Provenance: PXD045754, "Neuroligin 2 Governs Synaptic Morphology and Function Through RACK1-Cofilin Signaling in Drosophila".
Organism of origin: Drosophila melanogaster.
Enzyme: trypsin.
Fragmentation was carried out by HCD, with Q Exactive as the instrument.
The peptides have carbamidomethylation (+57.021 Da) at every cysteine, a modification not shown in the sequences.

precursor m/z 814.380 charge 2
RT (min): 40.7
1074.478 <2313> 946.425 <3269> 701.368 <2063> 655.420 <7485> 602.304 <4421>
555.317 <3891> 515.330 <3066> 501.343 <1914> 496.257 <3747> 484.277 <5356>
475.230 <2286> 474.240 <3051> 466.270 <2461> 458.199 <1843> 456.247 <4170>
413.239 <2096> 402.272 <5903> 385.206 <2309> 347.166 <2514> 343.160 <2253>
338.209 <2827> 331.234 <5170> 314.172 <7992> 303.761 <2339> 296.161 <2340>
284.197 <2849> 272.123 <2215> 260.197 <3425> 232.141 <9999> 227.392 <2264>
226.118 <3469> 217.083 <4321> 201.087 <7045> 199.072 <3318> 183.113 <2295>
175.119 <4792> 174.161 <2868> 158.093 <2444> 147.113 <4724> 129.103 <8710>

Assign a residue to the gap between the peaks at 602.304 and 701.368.
They sit 99.064 apart, and that matches valine (V) (residue mass 99.068).

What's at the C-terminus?
Arginine (R)

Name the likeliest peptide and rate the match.
[Gln->pyro-Glu]-QILSEEDEVQQNGR - very high, 99%

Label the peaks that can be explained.
- y1 +R, 175.119
- y2 +G, 232.141
- y4 +QN, 474.240
- y5 +Q, 602.304
- y6 +V, 701.368
- y9 +EDE, 1074.478
- b3 +[Gln->pyro-Glu]-QIL, 338.209
- y1-NH3, 158.093

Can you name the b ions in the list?
b3.

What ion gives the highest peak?
The signal at m/z 232.141 is annotated y2: the last 2 residues (GR), charge 1+.